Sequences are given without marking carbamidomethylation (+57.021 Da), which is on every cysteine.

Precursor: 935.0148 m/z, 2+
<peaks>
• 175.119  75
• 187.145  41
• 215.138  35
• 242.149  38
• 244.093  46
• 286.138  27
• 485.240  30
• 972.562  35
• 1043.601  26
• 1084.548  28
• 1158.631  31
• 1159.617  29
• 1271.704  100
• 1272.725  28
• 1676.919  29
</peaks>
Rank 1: LQNEILDASNGLGAAVKR [probable, 90%]
PTMs: none; Formula: C79H137N25O27; Monoisotopic mass: 1868.0116 Da; Precursor mass error: +1.9 ppm; Explained intensity: 68%; Bond coverage: 7 of 17; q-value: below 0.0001; Precursor neutral mass: 1868.015 Da; Order taken from the database: L1-Q2, N3-E4, S9-K17
Peak identities: 1271.70 -> y13 | 175.12 -> y1 | 244.09 -> internal NE | 242.15 -> b2 | 972.56 -> y10 | 1158.63 -> y12 | 485.24 -> b4 | 1676.92 -> b17-H2O | 1043.60 -> y11

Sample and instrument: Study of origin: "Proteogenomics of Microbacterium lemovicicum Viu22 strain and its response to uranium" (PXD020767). Source species: Microbacterium sp. LEw-1055. Conditions of this sample: strain: Viu22. The peptides result from digestion with trypsin. Acquisition instrument: Q Exactive HF.